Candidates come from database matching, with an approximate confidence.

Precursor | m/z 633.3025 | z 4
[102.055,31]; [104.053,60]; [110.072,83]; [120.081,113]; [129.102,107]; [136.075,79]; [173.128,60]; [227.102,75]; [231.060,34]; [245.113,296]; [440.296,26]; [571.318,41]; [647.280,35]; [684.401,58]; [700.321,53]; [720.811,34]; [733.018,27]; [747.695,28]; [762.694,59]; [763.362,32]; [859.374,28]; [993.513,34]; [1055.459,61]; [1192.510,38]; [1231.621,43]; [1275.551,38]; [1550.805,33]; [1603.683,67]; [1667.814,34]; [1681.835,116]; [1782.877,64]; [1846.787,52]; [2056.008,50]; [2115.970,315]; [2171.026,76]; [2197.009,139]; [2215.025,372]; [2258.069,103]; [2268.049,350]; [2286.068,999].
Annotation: 102.055 = imm(E), 104.053 = imm(M), 110.072 = imm(H), 120.081 = imm(F), 136.075 = imm(Y), 227.102 = y2-H2O, 231.060 = b2, 245.113 = y2, 440.296 = internal LRVA, 571.318 = y5, 647.280 = b10^2+, 684.401 = y6, 720.811 = b11^2+, 762.694 = b18^3+, 859.374 = b13^2+, 1055.459 = b8, 1192.510 = b9, 1275.551 = b10-H2O, 1603.683 = b12, 1846.787 = b14, 2115.970 = b16, 2197.009 = b17-H2O, 2215.025 = b17, 2258.069 = a18, 2268.049 = b18-H2O, 2286.068 = b18
Potential peptides:
1) DDMEKIWHHTFYNELRVAPE [firm, 99%]
PTMs: none
Precursor error: +2.4 ppm
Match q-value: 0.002
Neutral mass: 2529.181 Da

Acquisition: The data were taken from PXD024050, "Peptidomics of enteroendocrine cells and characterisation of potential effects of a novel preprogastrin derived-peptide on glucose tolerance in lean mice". The sample under study is from Mus musculus. No protease was used to prepare these peptides. The instrument used was Q Exactive.